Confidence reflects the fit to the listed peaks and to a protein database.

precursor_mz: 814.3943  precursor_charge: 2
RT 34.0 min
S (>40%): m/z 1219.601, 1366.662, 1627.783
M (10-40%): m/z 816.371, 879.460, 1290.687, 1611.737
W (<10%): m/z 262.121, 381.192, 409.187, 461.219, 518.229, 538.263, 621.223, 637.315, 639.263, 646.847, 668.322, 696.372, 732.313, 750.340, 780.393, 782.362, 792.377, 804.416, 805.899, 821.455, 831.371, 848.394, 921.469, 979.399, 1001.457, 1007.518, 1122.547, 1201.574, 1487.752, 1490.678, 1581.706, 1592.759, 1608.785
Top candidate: FNFPDGAVELYAER 0.99
Formula: C75H106N18O23; Error: +3.8 ppm; Explained intensity: 75%; Backbone bonds with an ion: 7 of 13; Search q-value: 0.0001; Order taken from the database: F1-N2, G6-A7, E9-L10, Y11-R14
Interpreted peaks: b2 (262.121); a3 (381.192); b3 (409.187); y4 (538.263); y6 (780.393); b8-NH3 (831.371); b8 (848.394); y7 (879.460); y9 (1007.518); y10 (1122.547); y11-H2O (1201.574); y11 (1219.601); y12 (1366.662); precursor (1627.783)

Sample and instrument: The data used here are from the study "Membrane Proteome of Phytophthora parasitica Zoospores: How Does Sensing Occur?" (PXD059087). The specimen is from Phytophthora nicotianae. Conditions of this sample: material: zoospore flagella membrane fraction; time: zoospore stage; medium: V8 liquid medium, then 2% water agar for 7 days, zoospores released in water; extract: membrane-enriched (Mem-PER), SDS-PAGE gel band in-gel tryptic digest. The protein sample was treated with trypsin for digestion. These spectra were measured on timsTOF Pro.